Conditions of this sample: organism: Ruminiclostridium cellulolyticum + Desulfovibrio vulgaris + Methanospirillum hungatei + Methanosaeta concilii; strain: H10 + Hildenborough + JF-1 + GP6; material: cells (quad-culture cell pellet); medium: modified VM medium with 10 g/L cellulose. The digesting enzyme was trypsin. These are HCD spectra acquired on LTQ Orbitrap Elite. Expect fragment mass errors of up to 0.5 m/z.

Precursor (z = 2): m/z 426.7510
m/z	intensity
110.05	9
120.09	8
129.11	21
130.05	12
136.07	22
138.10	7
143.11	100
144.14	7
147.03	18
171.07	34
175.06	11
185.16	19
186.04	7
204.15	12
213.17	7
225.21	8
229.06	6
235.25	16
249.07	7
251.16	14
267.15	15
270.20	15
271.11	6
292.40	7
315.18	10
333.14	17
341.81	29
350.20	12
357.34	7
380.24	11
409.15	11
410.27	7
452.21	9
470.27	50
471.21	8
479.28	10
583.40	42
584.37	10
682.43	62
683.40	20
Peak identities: y1+ +K (147.03); y2+ +G (204.15); y3+ +E (333.14); y4+ +H (470.27); y5+ +I (583.40); y5++ (292.40); y6+ +V (682.43); y6++ (341.81); b2+ +GI (171.07); b3+ +V (270.20); y1-H2O+ (129.11); y3-H2O+ (315.18); y4-H2O+ (452.21); a2+ (143.11); Imm-H (110.05); y4+ isotope (471.21); y5+ isotope (584.37); y6+ isotope (683.40)
Putative IDs: {"GIVIHEGK": "99%"}
Modifications: none
Elemental formula: C38H65N11O11
Matched intensity: 67%
Backbone bonds with an ion: 6 of 7
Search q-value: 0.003
Protein: Translation initiation factor IF-2 (infB, B8I6E7)
Taxon: Ruminiclostridium cellulolyticum
Measured neutral mass: 851.487 Da
Peptide ends: one end was not made by the enzyme
Stretches of unproven order: G1-I2